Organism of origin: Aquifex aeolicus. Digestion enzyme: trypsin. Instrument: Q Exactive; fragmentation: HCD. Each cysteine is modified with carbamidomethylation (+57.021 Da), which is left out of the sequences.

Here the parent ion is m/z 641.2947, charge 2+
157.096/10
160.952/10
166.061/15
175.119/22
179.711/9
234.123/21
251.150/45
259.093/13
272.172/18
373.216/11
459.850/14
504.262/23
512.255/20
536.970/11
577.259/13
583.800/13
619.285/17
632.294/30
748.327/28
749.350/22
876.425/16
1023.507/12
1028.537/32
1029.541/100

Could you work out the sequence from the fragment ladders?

For the precursor at m/z 641.2947 in charge state 2+, the neutral mass is 1280.575 Da.

y ions: C-terminus first, starting mass water plus a proton (19.018):
y1 175.119: +156.101 = R
y3 373.216: +198.097 = maybe P + T; order not shown
y4 504.262: +131.046 = M
y5 619.285: +115.023 = D
y6 748.327: +129.042 = E
y7 876.425: +128.098 = K
y8 1023.507: +147.082 = F
Last y ion to MH+: 258.08 = tentatively E + E

That gives [258.08 Da]FKEDM[198.097 Da]R; these steps do not settle the rest.

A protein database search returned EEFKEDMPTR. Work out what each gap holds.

EE accounts for the 258.08 gap (calc. 258.085).
PT accounts for the 198.097 gap (calc. 198.100).
The whole peptide comes to 1280.571 Da, against 1280.575 measured.

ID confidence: 99%
Marked peaks: y1 (175.119), b2 (259.093), y3 (373.216), y4 (504.262), y8++ (512.255), y5 (619.285), prec-H2O++ (632.294), y6 (748.327), y7 (876.425), y8 (1023.507)